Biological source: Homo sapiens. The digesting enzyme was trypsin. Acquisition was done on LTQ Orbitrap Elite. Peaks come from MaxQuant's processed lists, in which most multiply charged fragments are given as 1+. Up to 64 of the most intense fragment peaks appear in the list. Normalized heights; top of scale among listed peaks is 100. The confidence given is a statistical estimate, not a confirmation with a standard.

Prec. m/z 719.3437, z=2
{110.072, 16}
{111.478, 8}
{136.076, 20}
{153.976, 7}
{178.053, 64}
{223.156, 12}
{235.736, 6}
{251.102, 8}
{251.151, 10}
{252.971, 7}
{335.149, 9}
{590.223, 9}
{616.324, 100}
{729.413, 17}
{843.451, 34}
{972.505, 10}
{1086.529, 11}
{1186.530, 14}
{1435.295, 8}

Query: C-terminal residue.
Arginine [R].

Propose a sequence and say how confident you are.
1. YSTNENLPLAC(cam)R - almost certain

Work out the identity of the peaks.
- 335.149: y2+
- 616.324: y5+
- 729.413: y6+
- 843.451: y7+
- 972.505: y8+
- 1086.529: y9+
- 251.102: b2+
- 136.076: imm Y

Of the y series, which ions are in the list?
y2, y5, y6, y7, y8 and y9.